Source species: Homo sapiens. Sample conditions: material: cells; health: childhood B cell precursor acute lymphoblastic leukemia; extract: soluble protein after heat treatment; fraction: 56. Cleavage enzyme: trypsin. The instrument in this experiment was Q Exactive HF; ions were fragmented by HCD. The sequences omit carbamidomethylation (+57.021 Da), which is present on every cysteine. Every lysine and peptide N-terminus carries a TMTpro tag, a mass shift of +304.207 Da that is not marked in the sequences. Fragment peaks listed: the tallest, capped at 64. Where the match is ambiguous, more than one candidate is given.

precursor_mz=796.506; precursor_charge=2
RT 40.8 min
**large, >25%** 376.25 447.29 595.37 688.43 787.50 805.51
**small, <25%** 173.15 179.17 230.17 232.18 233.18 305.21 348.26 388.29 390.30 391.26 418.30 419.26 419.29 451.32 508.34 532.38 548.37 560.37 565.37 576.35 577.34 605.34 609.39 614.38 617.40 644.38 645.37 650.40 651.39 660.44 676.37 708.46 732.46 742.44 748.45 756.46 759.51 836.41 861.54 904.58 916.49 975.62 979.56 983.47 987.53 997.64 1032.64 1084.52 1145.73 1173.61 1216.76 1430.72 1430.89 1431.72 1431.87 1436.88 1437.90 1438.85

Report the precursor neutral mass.
The expression (m/z − 1.00728) × 2 evaluates to 1590.997 Da.

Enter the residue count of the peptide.
Number of residues: 11.

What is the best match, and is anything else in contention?
AALGAVPISGK
Confidence in the match: high, 99%
Not ruled out: n/a

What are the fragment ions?
451.32 -> y1, 508.34 -> y2, 595.37 -> y3, 708.46 -> y4, 805.51 -> y5, 904.58 -> y6, 975.62 -> y7, 1032.64 -> y8, 1145.73 -> y9, 1216.76 -> y10, 376.25 -> b1, 447.29 -> b2, 560.37 -> b3, 617.40 -> b4, 688.43 -> b5, 787.50 -> b6, 997.64 -> b8, 348.26 -> a1, 419.29 -> a2, 532.38 -> a3, 660.44 -> a5, 759.51 -> a6, 305.21 -> intact tag
Apparently also in the isolation window: NWACFTGK/2 at m/z 796.43, with 605.34 -> b2, 609.39 -> y3, 676.37 -> b3, 756.46 -> y4, 836.41 -> b4, 916.49 -> y5, 983.47 -> b5, 987.53 -> y6, 1084.52 -> b6, 1173.61 -> y7